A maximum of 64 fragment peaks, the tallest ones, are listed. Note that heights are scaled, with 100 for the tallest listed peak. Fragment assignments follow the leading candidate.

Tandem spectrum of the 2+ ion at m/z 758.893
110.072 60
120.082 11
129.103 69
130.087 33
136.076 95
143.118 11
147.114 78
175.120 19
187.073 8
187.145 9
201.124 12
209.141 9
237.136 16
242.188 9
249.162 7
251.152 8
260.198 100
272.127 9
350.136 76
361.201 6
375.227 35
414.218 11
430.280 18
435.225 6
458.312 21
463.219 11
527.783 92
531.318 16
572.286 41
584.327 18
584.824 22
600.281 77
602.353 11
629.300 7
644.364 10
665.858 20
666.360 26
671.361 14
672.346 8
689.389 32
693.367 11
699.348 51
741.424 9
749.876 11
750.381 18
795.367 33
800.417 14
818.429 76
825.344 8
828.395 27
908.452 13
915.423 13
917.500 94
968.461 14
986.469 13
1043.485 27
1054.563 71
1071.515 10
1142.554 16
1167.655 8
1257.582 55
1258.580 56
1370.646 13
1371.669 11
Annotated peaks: 260.198 -> y2, 136.076 -> immonium Y, 917.500 -> y9, 527.783 -> y10^2, 147.114 -> y1, 600.281 -> b5, 350.136 -> b3, 818.429 -> y8, 1054.563 -> y10, 129.103 -> y1-H2O, 110.072 -> immonium H, 1258.580 -> b12 M+1, 1257.582 -> b12, 699.348 -> b6, 572.286 -> a5, 375.227 -> y3, 130.087 -> y1-NH3, 689.389 -> y7, 828.395 -> b7, 1043.485 -> b10, 666.360 -> y12^2 M+1, 584.824 -> y11^2 M+1, 665.858 -> y12^2, 584.327 -> y11^2, 750.381 -> p-NH3^2, 531.318 -> y5, 1142.554 -> b11, 237.136 -> int. HV, 800.417 -> y8-H2O, 968.461 -> b9-H2O, 986.469 -> b9, 915.423 -> b8, 602.353 -> y6, 463.219 -> b4, 414.218 -> int. YLH, 749.876 -> p-H2O^2, 272.127 -> int. GVD, 209.141 -> int. HV-CO, 242.188 -> y2-H2O, 251.152 -> int. LH, 1167.655 -> y11, 187.073 -> b2, 629.300 -> b12^2, 435.225 -> a4
Peptide: ADYLHVESAGVDLK
Match probability: 99%
PTMs: none
Monoisotopic mass: 1515.7569 Da
Share of listed intensity explained: 86%
Neutral mass: 1515.771 Da
Order taken from the database: A1-D2

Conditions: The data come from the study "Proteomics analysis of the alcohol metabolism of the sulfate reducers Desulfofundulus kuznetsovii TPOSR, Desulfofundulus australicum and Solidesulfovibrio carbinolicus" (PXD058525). Label-free proteomics of sulfate-reducing bacteria grown on different alcohols as electron donors, with lactate as a non-alcohol control, to identify the alcohol dehydrogenases and aldehyde oxidoreductases used. Desulfofundulus kuznetsovii TPOSR was grown on methanol, ethanol, propanediols, butanol, pentanol and heptanol, with and without cobalt and vitamin B12. Desulfofundulus australicum and Solidesulfovibrio carbinolicus were grown on methanol, ethanol and lactate, in biological triplicates. The sample: material: cells; genotype: wild type; treatment: electron donor: methanol; dose: 20 mM; medium: sulfate basal medium with cobalt and vitamin B12; time: mid-exponential phase. Protease: trypsin. Measured on Orbitrap Exploris 480 (HCD).